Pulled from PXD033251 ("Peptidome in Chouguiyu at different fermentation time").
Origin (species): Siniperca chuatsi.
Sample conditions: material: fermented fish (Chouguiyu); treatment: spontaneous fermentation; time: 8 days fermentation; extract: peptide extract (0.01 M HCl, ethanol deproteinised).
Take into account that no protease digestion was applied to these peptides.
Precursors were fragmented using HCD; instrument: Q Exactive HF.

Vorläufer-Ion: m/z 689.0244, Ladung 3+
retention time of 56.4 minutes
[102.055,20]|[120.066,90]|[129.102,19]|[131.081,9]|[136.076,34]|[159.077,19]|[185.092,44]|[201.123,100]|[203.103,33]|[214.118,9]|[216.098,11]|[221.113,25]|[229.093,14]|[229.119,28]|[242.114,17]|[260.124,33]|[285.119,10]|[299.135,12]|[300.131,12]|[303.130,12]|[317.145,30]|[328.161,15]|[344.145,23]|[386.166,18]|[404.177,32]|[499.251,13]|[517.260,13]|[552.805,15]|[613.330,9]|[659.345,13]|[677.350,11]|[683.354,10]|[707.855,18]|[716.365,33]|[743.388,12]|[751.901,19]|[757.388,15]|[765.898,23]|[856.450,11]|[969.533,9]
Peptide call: DIDIRKDLYANNVLSGGTT (99%)
Molecular formula: C88H145N25O32 | Precursor mass error: +1.3 ppm | Explained intensity: 79% | Bonds covered: 10 of 18 | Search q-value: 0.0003 | From protein: Skeletal muscle alpha-actin (Q6TKP3) | Position in protein: 288-306 | Stretches of unproven order: D1-I2, I4-R5, K6-D7, Y9-N11, L14-G17
Peaks accounted for: y1 120.066, y2 221.113, b2 229.119, b3 344.145, b5 613.330, b7 856.450, b8 969.533, b11²⁺ 659.345, b12²⁺ 716.365, b13²⁺ 765.898, y1-H2O 102.055, y2-H2O 203.103, y3-H2O 260.124, y4-H2O 317.145, y5-H2O 404.177, y6-H2O 517.260, b12-NH3²⁺ 707.855, b13-NH3²⁺ 757.388, a2 201.123, prec-NH3³⁺ 683.354, internal GT-CO 131.081, internal GT 159.077, internal NV 214.118, internal GGT 216.098, internal NN 229.093, internal ANN 300.131, internal SGGT 303.130, internal NNV 328.161, imm. Y 136.076